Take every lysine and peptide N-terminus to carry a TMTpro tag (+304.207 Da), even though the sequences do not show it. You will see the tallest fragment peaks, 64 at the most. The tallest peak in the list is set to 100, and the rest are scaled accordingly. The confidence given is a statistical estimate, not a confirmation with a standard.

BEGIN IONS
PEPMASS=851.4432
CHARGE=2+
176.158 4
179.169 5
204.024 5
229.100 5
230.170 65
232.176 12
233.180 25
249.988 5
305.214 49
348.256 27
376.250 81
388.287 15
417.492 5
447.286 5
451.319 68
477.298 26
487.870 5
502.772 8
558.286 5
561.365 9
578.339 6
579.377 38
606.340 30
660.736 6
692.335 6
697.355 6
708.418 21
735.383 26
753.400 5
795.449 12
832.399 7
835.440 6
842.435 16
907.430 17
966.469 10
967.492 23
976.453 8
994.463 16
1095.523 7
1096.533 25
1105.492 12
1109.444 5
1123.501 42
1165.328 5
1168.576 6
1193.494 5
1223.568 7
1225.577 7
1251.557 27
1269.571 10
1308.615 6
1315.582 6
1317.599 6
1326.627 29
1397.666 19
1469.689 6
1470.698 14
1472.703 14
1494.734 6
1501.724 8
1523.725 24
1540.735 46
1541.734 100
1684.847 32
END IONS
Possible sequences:
  ATEEDGSEQK | 99%
Modified residues: only the fixed ones; Calculated monoisotopic mass: 1700.8714 Da; Intensity explained: 56%; Backbone bonds with an ion: 8 of 9; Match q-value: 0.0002; From protein: Antithrombin-III (Serpinc1, P32261); Protein positions: 63-72; Measured neutral mass: 1700.872 Da
Peak labels: 305.214 tag ion, 348.256 a1, 376.250 b1, 451.319 y1, 477.298 b2, 561.365 y2-18, 578.339 a3, 579.377 y2, 606.340 b3, 708.418 y3, 735.383 b4, 795.449 y4, 832.399 b5-18, 835.440 y5-17, 842.435 parent-18^2+, 907.430 b6, 966.469 a7, 967.492 y6, 976.453 b7-18, 994.463 b7, 1096.533 y7, 1105.492 b8-18, 1123.501 b8, 1223.568 a9, 1225.577 y8, 1251.557 b9, 1308.615 y9-18, 1326.627 y9

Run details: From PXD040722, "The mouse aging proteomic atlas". Biological source: Mus musculus. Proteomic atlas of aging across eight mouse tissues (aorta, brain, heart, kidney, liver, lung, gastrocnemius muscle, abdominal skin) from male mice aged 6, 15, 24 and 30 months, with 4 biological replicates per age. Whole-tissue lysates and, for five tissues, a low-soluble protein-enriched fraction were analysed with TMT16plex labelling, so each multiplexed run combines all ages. The sample: strain: C57BL/6J; genotype: wild type; mixed in run: ages 6, 15, 24 and 30 months. The sample was digested using trypsin. Instrument of acquisition: Orbitrap Fusion Lumos.